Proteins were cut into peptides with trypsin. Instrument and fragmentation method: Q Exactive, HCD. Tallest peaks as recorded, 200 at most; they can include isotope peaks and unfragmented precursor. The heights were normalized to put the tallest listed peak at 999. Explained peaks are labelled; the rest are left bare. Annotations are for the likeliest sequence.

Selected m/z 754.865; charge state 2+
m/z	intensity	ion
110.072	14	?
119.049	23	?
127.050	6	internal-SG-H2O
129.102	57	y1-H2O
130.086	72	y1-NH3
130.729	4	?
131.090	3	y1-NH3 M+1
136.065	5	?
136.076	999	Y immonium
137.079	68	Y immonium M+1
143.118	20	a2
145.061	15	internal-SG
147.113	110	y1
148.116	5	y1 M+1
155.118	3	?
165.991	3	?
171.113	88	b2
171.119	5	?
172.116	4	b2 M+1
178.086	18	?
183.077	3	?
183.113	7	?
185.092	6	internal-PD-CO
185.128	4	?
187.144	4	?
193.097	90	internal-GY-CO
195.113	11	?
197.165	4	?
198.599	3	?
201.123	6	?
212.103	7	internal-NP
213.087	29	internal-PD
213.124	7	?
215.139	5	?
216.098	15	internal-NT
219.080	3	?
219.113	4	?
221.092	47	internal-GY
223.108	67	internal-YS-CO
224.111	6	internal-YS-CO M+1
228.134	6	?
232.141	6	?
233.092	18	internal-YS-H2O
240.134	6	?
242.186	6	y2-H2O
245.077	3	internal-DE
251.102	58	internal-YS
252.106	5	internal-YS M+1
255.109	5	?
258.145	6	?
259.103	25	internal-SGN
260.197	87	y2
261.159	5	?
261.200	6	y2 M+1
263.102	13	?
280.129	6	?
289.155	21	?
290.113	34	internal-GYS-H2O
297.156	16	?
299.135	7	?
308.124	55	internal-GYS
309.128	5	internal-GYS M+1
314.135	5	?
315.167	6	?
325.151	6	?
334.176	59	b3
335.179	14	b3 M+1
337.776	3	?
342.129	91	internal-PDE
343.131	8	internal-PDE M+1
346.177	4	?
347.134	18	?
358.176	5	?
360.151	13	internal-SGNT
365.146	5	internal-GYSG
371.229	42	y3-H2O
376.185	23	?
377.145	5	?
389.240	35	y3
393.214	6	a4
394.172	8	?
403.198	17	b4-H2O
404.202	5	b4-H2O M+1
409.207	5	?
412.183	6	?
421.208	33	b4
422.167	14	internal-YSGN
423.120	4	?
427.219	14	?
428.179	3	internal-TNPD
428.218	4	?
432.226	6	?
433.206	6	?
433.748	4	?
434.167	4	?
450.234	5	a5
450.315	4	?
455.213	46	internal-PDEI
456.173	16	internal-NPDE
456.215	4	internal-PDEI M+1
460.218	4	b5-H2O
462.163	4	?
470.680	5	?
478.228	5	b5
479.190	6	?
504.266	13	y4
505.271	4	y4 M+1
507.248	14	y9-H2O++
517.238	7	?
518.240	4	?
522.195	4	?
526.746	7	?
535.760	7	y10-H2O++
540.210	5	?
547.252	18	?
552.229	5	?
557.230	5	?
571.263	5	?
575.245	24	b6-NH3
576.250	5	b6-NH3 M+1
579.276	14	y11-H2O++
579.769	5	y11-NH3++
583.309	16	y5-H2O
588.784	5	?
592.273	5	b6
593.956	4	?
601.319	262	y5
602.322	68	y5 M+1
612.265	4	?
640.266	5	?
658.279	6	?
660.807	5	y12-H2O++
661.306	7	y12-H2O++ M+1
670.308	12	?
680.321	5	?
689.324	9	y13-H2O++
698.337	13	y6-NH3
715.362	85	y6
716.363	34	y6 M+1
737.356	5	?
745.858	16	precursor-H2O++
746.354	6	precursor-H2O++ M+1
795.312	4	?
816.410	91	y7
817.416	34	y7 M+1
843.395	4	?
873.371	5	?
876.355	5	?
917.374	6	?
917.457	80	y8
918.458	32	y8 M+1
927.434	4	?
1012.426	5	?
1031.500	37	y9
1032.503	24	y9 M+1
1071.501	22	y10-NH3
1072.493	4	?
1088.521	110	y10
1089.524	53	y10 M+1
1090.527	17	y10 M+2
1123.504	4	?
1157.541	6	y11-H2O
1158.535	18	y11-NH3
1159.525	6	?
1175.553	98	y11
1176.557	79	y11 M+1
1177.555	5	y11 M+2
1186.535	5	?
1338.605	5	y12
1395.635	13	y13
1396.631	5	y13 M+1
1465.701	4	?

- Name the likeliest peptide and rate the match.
  LGYSGNTTNPDEIK (0.99)

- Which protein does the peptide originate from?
  Putrescine-binding periplasmic protein (potD, B6ELV1), residues 179 to 192.

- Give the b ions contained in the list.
  b2, b3, b4, b5 and b6.

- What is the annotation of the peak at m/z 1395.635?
  mz=1395.635; ion=y13; description=the last 13 residues (GYSGNTTNPDEIK), charge 1+